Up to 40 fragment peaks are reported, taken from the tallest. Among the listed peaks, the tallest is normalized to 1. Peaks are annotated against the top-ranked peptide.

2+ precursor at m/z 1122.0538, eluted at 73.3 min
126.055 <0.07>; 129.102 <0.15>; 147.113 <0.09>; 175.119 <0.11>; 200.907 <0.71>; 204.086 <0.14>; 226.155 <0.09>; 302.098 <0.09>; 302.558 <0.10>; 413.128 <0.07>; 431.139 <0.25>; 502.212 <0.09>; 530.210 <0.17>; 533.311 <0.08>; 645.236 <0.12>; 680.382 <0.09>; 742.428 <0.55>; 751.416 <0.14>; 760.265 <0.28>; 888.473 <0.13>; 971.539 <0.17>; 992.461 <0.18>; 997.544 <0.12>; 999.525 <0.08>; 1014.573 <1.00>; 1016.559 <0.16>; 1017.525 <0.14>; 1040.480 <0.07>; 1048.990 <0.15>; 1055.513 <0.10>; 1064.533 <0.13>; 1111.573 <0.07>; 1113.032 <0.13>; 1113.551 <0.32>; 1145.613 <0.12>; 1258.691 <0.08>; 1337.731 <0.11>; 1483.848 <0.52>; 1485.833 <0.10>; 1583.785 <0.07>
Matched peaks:
742.43 → y12^2
1483.85 → y12
1113.55 → prec-NH3^2
760.27 → b7
431.14 → b4
992.46 → b17^2
530.21 → b5
129.10 → y1-H2O
1048.99 → b18^2
751.42 → y6
1017.53 → y8
888.47 → y7
1064.53 → y18^2
1113.03 → prec-H2O^2
1145.61 → y9
645.24 → b6
147.11 → y1
302.10 → b3
502.21 → a5
226.16 → internal PK
680.38 → y5
533.31 → y4
1258.69 → y10
413.13 → b4-H2O
1040.48 → b18-NH3^2
Possible sequences:
- N(+0.98)GEEVDDPKLKEHAFC(+57.02)ILK (confidence 99%)
PTMs: deamidation on N1 and carbamidomethylation on C16
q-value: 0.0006
Precursor neutral mass: 2242.093 Da
Stretches of unproven order: G2-E3, P8-K9, C16-I17

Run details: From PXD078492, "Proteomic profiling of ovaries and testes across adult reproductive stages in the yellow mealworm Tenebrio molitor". Sample source (organism): Tenebrio molitor. The sample: material: ovary; time: 1 days post-eclosion. Enzyme: trypsin. The instrument in this experiment was Q Exactive HF; ions were fragmented by HCD.